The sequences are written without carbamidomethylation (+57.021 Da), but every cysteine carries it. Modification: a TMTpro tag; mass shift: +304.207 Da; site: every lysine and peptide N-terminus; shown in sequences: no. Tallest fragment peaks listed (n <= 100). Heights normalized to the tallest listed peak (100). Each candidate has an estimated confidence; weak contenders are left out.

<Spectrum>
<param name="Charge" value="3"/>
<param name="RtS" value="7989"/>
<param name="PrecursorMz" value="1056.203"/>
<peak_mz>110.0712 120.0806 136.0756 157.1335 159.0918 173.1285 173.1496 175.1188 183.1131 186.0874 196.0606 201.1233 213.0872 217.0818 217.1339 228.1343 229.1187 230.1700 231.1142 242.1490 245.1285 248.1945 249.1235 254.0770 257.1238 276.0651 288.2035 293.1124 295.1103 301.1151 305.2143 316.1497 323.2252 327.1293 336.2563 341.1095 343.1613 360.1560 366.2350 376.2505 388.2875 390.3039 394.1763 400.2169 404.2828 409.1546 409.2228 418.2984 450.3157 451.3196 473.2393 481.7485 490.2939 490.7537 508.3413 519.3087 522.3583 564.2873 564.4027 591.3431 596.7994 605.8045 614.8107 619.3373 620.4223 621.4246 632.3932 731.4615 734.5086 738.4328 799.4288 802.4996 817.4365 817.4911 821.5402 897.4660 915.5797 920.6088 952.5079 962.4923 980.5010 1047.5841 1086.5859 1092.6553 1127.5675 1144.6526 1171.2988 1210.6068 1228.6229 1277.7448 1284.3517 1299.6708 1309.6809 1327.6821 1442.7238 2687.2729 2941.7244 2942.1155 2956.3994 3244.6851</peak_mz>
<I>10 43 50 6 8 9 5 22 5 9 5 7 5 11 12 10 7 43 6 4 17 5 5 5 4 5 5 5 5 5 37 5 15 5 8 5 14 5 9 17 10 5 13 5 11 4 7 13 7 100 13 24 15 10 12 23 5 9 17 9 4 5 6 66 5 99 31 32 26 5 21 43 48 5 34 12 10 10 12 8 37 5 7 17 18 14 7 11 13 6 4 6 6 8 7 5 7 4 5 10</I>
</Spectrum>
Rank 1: ANEPTYFTVDCSEAGQGDVSIGIK (0.99)
Molecular formula: C125[13C]14H218N30[15N]4O47S | Bond coverage: 16 of 23 | Source protein: Filamin-C (FLNC, Q14315) | Position in protein: 781-804 | Species: Homo sapiens
Ions assigned: y1+ = 451.3196, y2+ = 564.4027, y3+ = 621.4246, y4+ = 734.5086, y5+ = 821.5402, y6+ = 920.6088, y8+ = 1092.6553, y10+ = 1277.7448, b1+ = 376.2505, b2+ = 490.2939, b3+ = 619.3373, b5+ = 817.4365, b6+ = 980.5010, b7+ = 1127.5675, b8+ = 1228.6229, b9+ = 1327.6821, b5-H2O+ = 799.4288, b6-H2O+ = 962.4923, b8-H2O+ = 1210.6068, b9-H2O+ = 1309.6809, a3+ = 591.3431, a6+ = 952.5079, int(TV-CO) = 173.1285, int(TV-H2O) = 183.1131, int(GQ) = 186.0874, int(TV) = 201.1233, int(SE) = 217.0818, int(FT-H2O) = 231.1142, int(FT) = 249.1235, int(AGQ) = 257.1238, int(DC) = 276.0651, int(QGD) = 301.1151, int(TVD) = 316.1497, immonium F = 120.0806, immonium Y = 136.0756, tag ion = 305.2143

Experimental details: The sample was taken from Homo sapiens. Proteins were digested with trypsin. Run on Orbitrap Exploris 480, fragmented with HCD.